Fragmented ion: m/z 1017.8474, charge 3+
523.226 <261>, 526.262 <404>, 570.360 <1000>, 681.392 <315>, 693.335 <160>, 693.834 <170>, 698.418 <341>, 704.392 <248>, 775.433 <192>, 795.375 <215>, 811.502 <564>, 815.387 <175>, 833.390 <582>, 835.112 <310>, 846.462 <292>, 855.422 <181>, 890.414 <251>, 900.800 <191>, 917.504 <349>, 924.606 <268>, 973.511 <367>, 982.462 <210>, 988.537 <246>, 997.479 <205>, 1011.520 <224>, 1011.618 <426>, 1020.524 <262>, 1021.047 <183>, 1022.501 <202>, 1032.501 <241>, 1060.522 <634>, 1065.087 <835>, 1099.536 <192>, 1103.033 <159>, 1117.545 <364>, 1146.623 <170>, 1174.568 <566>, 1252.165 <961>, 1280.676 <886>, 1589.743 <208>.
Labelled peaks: b5 526.262, y11 917.504, y10 846.462, y8 704.392, y12 988.537, y9 775.433
Sequences that fit: {"QSNPVPPSTPSSASSAAAAAAAAAAAAAAAATAATK": "60%"}
Measured neutral mass: 3050.520 Da

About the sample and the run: Sample organism: Arabidopsis thaliana. Conditions of this sample: extract: IgG bead affinity purification, in-gel tryptic digest. The sample was digested using trypsin. For these measurements the instrument was maXis.